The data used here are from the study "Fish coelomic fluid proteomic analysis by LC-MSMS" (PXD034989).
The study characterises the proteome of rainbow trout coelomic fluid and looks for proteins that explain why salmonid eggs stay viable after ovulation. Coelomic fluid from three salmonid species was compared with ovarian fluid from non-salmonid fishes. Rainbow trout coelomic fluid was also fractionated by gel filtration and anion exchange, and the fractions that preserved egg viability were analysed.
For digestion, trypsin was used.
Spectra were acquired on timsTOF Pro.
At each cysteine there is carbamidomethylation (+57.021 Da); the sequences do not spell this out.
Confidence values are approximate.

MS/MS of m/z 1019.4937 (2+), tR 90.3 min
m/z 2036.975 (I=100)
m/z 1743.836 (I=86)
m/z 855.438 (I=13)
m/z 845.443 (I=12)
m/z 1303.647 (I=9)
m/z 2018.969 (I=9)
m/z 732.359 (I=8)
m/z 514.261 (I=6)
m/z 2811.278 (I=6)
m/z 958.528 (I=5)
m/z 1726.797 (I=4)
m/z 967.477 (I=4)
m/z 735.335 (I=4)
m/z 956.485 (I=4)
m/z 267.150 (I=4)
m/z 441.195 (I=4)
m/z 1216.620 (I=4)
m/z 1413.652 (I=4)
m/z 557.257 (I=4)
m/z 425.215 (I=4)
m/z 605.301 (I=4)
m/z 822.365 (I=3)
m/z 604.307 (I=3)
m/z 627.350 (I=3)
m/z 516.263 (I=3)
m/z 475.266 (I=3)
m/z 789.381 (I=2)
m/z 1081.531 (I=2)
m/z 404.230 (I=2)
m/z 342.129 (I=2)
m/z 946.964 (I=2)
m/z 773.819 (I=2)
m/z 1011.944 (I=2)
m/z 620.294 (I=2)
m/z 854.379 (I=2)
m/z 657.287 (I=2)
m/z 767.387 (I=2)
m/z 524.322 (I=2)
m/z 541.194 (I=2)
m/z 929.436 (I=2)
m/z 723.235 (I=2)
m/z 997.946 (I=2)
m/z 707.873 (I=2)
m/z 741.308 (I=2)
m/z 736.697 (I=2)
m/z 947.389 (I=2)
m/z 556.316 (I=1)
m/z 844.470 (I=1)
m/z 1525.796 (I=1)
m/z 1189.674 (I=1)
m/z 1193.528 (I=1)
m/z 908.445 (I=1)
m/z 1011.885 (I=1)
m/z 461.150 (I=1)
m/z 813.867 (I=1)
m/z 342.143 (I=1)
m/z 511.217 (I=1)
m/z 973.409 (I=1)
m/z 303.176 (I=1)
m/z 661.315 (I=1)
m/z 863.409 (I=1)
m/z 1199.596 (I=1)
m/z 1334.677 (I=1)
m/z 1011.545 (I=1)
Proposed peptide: FFPEDVSEELIQEATQR
How sure: 0.99
Molecular formula: C90H136N22O32
Calculated monoisotopic mass: 2036.9691 Da
Precursor mass error: +1.8 ppm
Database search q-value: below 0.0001
Precursor neutral mass: 2036.973 Da
Order taken from the database: P3-V6, Q16-R17
Ions assigned: a2 (267.15), y2 (303.18), internal PED (342.13), y3 (404.23), internal PEDV (441.20), y4 (475.27), y5 (604.31), y6 (732.36), b6 (735.34), b7 (822.37), y7 (845.44), y15-H2O++ (863.41), y8 (958.53), b10 (1193.53), y10-NH3 (1199.60), y10 (1216.62), y11 (1303.65), y15-NH3 (1726.80), y15 (1743.84)